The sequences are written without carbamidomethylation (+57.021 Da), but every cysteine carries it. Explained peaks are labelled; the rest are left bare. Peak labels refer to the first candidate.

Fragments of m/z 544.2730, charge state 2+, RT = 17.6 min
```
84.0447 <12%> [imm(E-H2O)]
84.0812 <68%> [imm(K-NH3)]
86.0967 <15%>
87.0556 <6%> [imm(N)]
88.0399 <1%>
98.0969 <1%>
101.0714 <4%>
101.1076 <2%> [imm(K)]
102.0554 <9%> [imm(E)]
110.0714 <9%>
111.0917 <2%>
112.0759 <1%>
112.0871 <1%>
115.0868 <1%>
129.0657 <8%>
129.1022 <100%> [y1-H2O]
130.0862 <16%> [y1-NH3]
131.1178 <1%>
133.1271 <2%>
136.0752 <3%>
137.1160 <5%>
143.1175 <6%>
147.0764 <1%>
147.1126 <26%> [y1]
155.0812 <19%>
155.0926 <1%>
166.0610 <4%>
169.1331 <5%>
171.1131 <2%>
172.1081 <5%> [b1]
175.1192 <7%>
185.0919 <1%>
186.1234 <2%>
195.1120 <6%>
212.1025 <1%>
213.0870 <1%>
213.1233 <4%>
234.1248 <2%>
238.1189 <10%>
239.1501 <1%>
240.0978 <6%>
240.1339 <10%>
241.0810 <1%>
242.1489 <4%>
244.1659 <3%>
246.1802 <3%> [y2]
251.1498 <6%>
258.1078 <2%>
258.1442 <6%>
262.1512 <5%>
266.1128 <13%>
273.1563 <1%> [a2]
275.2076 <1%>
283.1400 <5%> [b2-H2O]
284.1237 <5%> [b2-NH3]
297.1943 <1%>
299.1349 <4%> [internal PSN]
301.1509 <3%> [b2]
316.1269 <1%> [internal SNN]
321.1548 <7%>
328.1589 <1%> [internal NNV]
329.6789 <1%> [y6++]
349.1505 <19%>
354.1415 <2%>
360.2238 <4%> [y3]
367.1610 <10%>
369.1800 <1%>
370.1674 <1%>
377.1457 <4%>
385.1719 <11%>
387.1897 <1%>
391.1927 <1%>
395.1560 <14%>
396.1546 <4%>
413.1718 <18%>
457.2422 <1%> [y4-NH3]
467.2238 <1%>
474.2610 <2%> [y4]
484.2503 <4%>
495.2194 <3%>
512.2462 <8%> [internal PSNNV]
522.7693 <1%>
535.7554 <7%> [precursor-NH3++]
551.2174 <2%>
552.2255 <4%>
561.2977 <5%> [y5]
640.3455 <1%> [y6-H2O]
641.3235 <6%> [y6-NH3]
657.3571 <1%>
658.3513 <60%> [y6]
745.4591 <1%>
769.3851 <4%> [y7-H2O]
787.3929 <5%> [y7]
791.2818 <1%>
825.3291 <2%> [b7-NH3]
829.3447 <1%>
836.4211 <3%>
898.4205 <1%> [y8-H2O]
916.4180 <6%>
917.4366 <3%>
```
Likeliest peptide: [Carbamyl]-KEEPSNNVK (secure, 99%)
Modified residues: carbamylation on the N-terminus
Mass error: +0.8 ppm
Explained intensity: 55%
Backbone bonds with an ion: 8 of 8
Residues whose order the peaks leave open: none

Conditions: Source species: Homo sapiens. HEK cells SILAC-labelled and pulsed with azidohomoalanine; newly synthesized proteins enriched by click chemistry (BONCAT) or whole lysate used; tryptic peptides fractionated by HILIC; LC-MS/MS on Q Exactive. Sample details: material: cultured cells; fraction: HILIC fraction 14. Proteins were subjected to digestion with trypsin. The fragments were produced by HCD.